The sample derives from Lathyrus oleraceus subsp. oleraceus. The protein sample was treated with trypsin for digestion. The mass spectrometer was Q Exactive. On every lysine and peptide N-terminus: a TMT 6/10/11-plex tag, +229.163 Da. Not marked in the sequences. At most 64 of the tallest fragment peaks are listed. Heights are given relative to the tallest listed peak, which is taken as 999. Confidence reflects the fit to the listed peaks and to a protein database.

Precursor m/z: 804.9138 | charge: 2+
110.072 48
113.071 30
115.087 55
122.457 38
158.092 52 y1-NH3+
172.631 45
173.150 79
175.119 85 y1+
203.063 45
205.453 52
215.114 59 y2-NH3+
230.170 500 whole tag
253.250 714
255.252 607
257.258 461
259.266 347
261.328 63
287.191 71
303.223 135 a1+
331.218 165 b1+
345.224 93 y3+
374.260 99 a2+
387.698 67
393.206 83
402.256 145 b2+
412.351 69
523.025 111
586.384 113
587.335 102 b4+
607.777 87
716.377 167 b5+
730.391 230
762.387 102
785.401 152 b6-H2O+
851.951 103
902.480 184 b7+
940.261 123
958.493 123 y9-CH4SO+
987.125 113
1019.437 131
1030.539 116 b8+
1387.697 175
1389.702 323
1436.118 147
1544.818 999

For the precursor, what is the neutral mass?
It comes to 1607.813 Da, via (m/z − 1.00728) × 2.

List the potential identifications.
- TAANESVQM(ox)SIGR, probability 99%